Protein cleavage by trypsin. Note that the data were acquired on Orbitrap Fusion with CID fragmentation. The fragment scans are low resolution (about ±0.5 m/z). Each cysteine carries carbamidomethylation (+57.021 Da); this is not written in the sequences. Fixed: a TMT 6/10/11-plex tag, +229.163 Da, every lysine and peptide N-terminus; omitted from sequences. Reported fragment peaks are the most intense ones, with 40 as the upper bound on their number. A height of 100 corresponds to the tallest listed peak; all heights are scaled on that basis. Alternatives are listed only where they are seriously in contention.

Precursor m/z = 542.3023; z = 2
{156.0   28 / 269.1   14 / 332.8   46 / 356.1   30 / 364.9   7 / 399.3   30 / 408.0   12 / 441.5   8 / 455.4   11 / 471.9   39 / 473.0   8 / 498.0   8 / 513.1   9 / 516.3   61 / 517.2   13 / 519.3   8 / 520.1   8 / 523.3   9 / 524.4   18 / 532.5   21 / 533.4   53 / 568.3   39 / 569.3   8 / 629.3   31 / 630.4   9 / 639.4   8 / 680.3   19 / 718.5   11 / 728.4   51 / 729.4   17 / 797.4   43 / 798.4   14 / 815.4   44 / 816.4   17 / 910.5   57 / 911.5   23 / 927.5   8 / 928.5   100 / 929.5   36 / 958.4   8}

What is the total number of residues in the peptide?
It contains 9 residues.

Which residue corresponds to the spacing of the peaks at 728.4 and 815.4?
It works out to 87.0, which fits serine (S) (residue mass 87.0).

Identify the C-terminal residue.
Histidine, written H.

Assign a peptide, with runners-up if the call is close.
GGGDLVSIH
How sure: 99%
Could also be: -

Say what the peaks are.
928.5	b8
516.3	b4
910.5	b8-H2O
533.4	parent-H2O 2+
728.4	b6
815.4	b7
797.4	y8
568.3	y5
929.5	b8 13C
629.3	b5
356.1	y3
399.3	y8 2+
156.0	y1
911.5	b8-H2O 13C
729.4	b6 13C
816.4	b7 13C
269.1	y2
798.4	y8 13C
517.2	b4 13C
630.4	b5 13C
569.3	y5 13C